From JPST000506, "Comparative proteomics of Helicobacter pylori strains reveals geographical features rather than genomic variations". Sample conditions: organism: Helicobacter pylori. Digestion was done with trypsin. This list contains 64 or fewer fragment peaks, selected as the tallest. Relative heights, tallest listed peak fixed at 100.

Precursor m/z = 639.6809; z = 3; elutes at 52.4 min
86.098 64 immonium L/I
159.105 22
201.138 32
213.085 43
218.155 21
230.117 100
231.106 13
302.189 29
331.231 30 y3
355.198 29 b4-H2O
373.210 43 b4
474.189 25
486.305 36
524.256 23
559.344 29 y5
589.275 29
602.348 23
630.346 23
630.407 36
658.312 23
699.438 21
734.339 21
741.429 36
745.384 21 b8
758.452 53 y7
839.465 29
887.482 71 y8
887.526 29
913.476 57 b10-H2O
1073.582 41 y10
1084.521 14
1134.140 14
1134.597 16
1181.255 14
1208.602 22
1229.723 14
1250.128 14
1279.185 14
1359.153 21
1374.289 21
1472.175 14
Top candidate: TSIAISDGVSVEQAEVLAK (prob. 90%)
Elemental formula: C82H141N21O31
Calculated monoisotopic mass: 1916.0102 Da
Precursor error: +5.5 ppm
Observed mass: 1916.021 Da
Order not shown by the fragments: T1-A4, I5-G8, S10-V11, Q13-A14, E15-V16, L17-K19